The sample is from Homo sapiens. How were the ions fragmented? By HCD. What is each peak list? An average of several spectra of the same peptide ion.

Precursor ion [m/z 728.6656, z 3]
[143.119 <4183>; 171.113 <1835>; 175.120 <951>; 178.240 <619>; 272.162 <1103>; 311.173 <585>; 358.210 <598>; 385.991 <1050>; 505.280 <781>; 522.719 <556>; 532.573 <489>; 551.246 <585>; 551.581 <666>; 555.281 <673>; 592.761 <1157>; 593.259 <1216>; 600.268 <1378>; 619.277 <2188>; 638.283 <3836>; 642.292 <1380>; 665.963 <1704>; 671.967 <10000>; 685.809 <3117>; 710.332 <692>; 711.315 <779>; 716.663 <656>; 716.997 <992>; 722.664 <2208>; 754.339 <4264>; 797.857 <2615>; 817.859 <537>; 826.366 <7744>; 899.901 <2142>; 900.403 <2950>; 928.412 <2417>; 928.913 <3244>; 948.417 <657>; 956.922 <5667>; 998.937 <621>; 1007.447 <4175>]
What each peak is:
- y1 +R, 175.120
- y11(2+), 592.761
- y12(2+) +V, 642.292
- y13(2+) +S, 685.809
- y14(2+) +H, 754.339
- y15(2+) +S, 797.857
- y16(2+) +G, 826.366
- y17(2+) +F, 899.901
- y18(2+) +G, 928.412
- y19(2+) +G, 956.922
- y19(3+), 638.283
- y20(2+) +T, 1007.447
- y20(3+), 671.967
- b2 +GL, 171.113
- b3 +T, 272.162
- b15(2+), 711.315
- y16-NH3(2+), 817.859
- y19-NH3(2+), 948.417
- y20-NH3(2+), 998.937
- b4-H2O, 311.173
- b13-H2O(2+), 600.268
- a2, 143.119
- precursor-H2O(3+), 722.664
- y11(2+) isotope, 593.259
- y17(2+) isotope, 900.403
- y18(2+) isotope, 928.913
Interpretation: GLTGGFGSHSVC(cam)GGFRAGSC(cam)GR
Estimated probability: 99%
Other contenders: none close
PTMs: carbamidomethylation on C12 and carbamidomethylation on C20 | Chemical formula: C89H138N32O29S2 | Calculated monoisotopic mass: 2182.9749 Da